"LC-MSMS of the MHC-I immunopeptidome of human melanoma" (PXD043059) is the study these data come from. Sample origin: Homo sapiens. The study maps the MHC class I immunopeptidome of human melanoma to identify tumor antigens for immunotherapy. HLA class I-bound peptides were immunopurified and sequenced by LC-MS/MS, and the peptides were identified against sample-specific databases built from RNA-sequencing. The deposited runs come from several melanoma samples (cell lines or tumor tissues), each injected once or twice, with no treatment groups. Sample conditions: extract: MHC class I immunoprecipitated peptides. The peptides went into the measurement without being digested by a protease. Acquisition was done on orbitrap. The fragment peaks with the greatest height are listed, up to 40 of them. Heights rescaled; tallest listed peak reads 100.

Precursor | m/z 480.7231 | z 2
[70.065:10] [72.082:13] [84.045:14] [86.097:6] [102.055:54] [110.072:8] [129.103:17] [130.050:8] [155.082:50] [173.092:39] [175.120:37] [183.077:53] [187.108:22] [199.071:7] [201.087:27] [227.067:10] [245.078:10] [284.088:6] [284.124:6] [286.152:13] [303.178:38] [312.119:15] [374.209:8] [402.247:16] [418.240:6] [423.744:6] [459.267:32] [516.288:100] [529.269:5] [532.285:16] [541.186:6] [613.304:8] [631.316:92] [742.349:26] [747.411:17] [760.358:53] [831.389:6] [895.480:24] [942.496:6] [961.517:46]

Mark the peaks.
y1 at 175.12; y2 at 303.18; y3 at 402.25; y4 at 459.27; y5 at 516.29; y6 at 631.32; y7 at 760.36; y8 at 831.39; b2 at 201.09; y2-NH3 at 286.15; y6-H2O at 613.30; y7-H2O at 742.35; b2-H2O at 183.08; b3-H2O at 312.12; b6-H2O at 541.19; a1 at 102.06; a2 at 173.09; int(ED-H2O) at 227.07; int(ED) at 245.08; immonium V at 72.08; immonium E-H2O at 84.05

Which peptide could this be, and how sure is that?
EAEDGGVQR
Probability: 99%

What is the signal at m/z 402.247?
What appears at m/z 402.247 is y3, namely the last 3 residues (VQR), charge 1+.

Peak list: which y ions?
y1, y2, y3, y4, y5, y6, y7 and y8.

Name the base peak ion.
The peak at m/z 516.288 comes from y5, that is, the last 5 residues (GGVQR), charge 1+.

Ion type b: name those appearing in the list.
b2.